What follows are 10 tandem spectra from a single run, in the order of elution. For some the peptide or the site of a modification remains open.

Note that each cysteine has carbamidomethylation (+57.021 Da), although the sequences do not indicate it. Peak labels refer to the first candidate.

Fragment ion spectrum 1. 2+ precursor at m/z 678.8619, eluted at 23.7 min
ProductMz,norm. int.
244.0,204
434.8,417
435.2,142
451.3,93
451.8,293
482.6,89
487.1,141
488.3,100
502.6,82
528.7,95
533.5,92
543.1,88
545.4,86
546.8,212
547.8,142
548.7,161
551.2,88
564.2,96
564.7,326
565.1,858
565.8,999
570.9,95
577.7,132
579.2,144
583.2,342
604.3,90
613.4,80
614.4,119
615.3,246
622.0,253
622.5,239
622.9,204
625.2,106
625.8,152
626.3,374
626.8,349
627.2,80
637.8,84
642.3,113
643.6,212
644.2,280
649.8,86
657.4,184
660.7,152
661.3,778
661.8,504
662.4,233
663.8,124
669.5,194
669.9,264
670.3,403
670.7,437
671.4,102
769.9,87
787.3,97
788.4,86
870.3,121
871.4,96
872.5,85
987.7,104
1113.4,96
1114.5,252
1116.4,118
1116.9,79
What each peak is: 244.0 is y2, 487.1 is y5, 787.3 is y8, 870.3 is b8, 1113.4 is b11, 670.3 is parent-H2O^2, 670.7 is parent-NH3^2
Suggested sequence: KIEAQGQDSGVPK (prob. 90%)
Molecular formula: C57H97N17O21
Explained intensity: 11%
Neutral mass: 1355.709 Da

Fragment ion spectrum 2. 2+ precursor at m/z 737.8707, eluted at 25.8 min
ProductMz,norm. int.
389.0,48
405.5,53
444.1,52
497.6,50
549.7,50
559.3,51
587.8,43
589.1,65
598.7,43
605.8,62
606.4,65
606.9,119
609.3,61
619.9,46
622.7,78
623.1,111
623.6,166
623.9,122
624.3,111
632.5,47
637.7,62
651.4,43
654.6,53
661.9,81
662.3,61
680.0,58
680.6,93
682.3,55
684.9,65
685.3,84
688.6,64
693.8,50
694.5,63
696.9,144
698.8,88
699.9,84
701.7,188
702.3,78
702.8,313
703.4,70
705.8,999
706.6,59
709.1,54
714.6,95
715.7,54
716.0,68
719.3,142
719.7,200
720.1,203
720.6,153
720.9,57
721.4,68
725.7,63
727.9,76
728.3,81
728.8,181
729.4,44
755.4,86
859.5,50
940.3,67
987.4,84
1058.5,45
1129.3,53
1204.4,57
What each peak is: 559.3 is y6, 755.4 is y8, 720.1 is b6, 987.4 is b9, 1058.5 is b10, 702.3 is b6-H2O, 728.8 is parent-H2O^2
Suggested sequence: TM(ox)AERDPVAAAAQK (prob. 90%)
Molecular formula: C60H103N19O22S
Explained intensity: 12%
Neutral mass: 1473.727 Da

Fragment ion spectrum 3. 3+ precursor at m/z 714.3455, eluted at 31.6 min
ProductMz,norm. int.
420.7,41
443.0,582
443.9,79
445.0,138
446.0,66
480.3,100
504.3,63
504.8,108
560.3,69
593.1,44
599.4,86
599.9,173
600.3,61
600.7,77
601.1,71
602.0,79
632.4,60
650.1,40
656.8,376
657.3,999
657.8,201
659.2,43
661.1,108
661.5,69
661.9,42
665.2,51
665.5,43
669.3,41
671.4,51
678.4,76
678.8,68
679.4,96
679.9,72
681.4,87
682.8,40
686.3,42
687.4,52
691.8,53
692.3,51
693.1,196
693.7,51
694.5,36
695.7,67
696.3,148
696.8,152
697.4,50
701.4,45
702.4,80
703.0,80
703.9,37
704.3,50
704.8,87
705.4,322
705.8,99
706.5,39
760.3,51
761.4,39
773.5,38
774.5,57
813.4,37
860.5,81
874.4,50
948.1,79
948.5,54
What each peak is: 560.3 is y5, 661.1 is y6, 774.5 is y7, 480.3 is y9^2, 703.0 is y13^2, 681.4 is y18^3, 656.8 is b18^3
Suggested sequence: VFM(ox)EVDSDKDGKITGEQAR (prob. 99%)
Molecular formula: C89H145N25O34S
Explained intensity: 13%
Neutral mass: 2140.015 Da

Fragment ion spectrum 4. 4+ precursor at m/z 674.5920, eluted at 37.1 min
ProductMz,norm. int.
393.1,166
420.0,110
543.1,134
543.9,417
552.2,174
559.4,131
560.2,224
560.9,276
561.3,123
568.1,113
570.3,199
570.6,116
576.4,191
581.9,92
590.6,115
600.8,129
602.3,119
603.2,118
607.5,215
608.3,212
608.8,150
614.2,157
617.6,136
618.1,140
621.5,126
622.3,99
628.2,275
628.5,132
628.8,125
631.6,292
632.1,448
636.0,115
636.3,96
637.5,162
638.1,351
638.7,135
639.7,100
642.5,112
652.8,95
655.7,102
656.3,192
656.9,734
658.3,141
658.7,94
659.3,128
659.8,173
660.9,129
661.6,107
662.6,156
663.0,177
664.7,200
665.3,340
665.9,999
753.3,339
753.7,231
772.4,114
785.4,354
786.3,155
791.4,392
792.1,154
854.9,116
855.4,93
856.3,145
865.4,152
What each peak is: 785.4 is y7, 791.4 is y22^3, 856.3 is y8 or y24^3, 786.3 is y7 iso1
Suggested sequence: EGHNPSSEKADIQVPHIAPPSQTQK (prob. 90%)
Molecular formula: C115H183N35O40
Explained intensity: 8%
Neutral mass: 2694.339 Da

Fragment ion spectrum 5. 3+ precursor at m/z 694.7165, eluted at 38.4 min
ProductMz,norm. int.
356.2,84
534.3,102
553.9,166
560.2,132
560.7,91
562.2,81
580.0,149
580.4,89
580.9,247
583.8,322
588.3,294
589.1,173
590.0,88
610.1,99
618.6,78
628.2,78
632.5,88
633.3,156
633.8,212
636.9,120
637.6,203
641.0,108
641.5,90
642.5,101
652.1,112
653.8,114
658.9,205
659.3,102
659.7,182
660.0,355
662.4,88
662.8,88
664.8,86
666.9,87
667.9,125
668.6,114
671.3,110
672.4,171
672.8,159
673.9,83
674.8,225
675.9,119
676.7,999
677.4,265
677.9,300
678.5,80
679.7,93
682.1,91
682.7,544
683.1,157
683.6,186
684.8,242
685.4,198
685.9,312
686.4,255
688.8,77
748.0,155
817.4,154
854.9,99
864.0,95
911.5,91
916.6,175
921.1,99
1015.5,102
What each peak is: 588.3 is y6, 817.4 is y8, 916.6 is y9, 1015.5 is y10, 676.7 is y13^2, 864.0 is y17^2, 356.2 is b3, 534.3 is b10^2, 583.8 is b11^2, 633.3 is b12^2, 748.0 is b14^2
Suggested sequence: NKITSSVHSIVVQTPSGTAR (prob. 90%)
Molecular formula: C88H152N28O30
Explained intensity: 25%
Neutral mass: 2081.128 Da

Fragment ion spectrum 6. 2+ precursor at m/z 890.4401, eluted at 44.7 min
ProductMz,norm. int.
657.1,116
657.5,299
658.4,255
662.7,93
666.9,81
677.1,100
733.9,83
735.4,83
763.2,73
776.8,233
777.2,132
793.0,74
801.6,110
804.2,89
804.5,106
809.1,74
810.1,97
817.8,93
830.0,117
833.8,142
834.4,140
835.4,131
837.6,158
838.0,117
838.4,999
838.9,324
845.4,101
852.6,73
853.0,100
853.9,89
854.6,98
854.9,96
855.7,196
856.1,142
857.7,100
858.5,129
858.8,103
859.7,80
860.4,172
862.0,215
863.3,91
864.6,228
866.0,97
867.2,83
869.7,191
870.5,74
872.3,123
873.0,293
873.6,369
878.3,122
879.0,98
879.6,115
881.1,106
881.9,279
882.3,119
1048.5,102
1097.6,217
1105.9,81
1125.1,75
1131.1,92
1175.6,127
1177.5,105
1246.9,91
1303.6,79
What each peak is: 657.5 is y7, 804.5 is y8
Suggested sequence: SMTASGAQNQFPIAAASK (prob. 60%)
Neutral mass: 1778.866 Da

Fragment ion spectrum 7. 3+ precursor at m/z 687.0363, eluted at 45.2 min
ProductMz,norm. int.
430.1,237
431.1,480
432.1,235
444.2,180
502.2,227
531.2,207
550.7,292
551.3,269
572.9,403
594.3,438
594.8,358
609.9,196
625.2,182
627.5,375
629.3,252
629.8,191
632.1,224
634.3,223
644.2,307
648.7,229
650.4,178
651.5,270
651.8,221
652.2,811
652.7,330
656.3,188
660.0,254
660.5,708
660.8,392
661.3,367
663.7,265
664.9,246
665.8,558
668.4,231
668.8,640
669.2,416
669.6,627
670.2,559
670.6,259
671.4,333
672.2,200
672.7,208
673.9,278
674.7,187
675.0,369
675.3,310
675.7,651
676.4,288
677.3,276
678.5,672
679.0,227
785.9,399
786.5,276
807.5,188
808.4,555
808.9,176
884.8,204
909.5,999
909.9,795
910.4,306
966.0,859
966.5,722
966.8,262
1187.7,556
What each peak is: 644.2 is y5, 808.4 is y14^2, 909.5 is y16^2, 966.0 is y17^2, 444.2 is b4, 629.3 is b17^3, 531.2 is b5 or y4
Suggested sequence: KLSDSAYEIALSHIKNNR (prob. 90%)
Molecular formula: C89H147N27O29
Explained intensity: 14%
Neutral mass: 2058.087 Da

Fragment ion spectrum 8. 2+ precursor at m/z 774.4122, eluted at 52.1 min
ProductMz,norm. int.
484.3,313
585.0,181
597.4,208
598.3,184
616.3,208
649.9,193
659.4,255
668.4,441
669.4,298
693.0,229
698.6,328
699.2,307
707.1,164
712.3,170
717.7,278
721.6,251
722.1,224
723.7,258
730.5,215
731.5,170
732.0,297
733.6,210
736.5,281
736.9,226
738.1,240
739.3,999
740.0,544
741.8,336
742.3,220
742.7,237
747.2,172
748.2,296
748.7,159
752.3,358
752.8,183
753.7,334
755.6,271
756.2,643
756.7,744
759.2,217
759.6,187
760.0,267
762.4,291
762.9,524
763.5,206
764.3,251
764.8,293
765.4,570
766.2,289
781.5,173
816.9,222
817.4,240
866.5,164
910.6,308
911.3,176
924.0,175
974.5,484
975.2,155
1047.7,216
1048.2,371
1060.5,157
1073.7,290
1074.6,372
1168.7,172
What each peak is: 484.3 is y4, 597.4 is y5, 668.4 is y6, 781.5 is y7, 910.6 is y8, 1073.7 is y9, 748.2 is b7-H2O, 764.8 is parent-H2O^2
Suggested sequence: LSDSAYEIALSHIK as its M+1 isotope (prob. 85%)
Molecular formula: C69H111N17O23
Explained intensity: 13%
Neutral mass: 1546.810 Da (M+1 peak)

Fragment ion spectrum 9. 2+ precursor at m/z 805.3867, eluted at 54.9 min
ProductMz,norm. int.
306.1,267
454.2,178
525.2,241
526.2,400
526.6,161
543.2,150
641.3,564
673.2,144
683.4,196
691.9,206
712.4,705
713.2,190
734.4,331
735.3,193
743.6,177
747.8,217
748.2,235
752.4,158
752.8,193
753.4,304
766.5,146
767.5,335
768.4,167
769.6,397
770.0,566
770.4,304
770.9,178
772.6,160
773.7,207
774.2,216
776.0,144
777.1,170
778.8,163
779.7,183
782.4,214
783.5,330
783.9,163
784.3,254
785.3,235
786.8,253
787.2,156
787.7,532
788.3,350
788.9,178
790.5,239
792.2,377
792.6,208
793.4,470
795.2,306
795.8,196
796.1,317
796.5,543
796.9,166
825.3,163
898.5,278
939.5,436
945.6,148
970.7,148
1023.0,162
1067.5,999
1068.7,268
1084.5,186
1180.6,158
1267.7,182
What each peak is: 306.1 is y2, 526.2 is y4, 641.3 is y5, 712.4 is y6, 825.3 is y7, 939.5 is y8, 1067.5 is y9, 1180.6 is y10, 1267.7 is y11, 734.4 is y13^2, 770.0 is y14^2, 543.2 is b6, 898.5 is b9, 1084.5 is b11, 525.2 is b6-H2O or y9-H2O^2, 796.5 is parent-H2O^2, 713.2 is y6 iso1, 1068.7 is y9 iso1
Suggested sequence: AAEASIQNLADGYMR (prob. 99%)
Molecular formula: C67H108N20O24S
Explained intensity: 39%
Neutral mass: 1608.759 Da

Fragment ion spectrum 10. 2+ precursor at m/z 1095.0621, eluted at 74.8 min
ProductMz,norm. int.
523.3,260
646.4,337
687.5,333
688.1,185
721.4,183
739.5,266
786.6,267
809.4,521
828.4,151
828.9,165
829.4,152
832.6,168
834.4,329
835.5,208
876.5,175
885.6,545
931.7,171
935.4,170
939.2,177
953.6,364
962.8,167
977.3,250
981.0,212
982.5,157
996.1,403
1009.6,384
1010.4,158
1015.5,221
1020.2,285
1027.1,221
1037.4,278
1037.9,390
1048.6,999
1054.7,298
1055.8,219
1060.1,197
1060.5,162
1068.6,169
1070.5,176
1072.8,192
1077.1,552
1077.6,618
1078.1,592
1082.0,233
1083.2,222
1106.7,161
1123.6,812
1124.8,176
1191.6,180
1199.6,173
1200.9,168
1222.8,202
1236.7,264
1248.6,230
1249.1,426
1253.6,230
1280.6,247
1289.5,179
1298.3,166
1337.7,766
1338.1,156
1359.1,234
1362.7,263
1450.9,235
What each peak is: 646.4 is y6, 809.4 is y7, 1009.6 is y9, 1123.6 is y10, 1236.7 is y11, 1337.7 is y12, 1450.9 is y13, 523.3 is b6, 739.5 is b8, 953.6 is b10, 721.4 is b8-H2O, 1362.7 is b14-H2O, 834.4 is b9-H2O or y15^2, 1010.4 is y9 iso1, 1124.8 is y10 iso1
Suggested sequence: (pyro)-QLAGGLDTLTLNSLYDDGALR (prob. 90%)
Molecular formula: C95H153N25O34
Explained intensity: 29%
Neutral mass: 2188.110 Da

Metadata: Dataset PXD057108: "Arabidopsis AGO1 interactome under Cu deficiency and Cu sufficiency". The sample is from Arabidopsis thaliana. The study searches for proteins interacting with ARGONAUTE 1 (AGO1) in Arabidopsis seedlings grown under copper deficiency or copper sufficiency. Twin-Strep-tagged AGO1 complexes from independent transgenic lines were affinity purified and identified by tandem MS, with a TST-GFP line as a control for nonspecific binding. Seedlings grown 12 days on Cu-sufficient or Cu-deficient plates; TST-AGO1 complexes purified on Strep-Tactin XT; short SDS-PAGE, in-gel trypsin digestion, C18 desalting; nanoLC C18 60 min gradient, Orbitrap Fusion positive DDA Top50 with CID ion-trap MS/MS. Recorded for this sample: strain: Col-0; material: seedlings; time: 12 days growth; extract: Strep-Tactin affinity purification of TST-AGO1 complexes. Proteolysis: trypsin. The instrument was Orbitrap Fusion, and the fragmentation method was CID. MS2 resolution: low (0.5 m/z tolerance).